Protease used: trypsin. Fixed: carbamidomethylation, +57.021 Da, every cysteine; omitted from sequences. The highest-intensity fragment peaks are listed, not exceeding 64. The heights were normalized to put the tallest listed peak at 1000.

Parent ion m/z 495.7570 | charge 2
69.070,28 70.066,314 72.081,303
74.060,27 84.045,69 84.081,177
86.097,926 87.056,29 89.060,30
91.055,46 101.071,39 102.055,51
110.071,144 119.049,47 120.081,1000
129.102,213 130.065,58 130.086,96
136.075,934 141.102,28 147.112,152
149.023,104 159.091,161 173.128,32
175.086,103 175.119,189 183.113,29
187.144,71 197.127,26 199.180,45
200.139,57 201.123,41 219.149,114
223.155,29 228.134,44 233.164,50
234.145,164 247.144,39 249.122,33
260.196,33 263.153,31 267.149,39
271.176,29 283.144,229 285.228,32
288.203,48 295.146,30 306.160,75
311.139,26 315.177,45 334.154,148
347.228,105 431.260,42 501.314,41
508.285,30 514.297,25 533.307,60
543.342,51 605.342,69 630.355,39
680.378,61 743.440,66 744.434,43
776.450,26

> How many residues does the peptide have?
Number of residues: 7.

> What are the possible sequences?
YFFWLSK
Reliability: 0.99

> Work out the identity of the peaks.
  147.112 y1
  234.145 y2
  347.228 y3
  533.307 y4
  680.378 y5
  311.139 b2
  129.102 y1-H2O
  130.086 y1-NH3
  283.144 a2
  173.128 int LS-CO
  183.113 int LS-H2O
  201.123 int LS
  267.149 int FF-CO
  295.146 int FF
  306.160 int FW-CO
  334.154 int FW
  84.081 imm. K-NH3
  86.097 imm. L/I
  120.081 imm. F
  136.075 imm. Y
  159.091 imm. W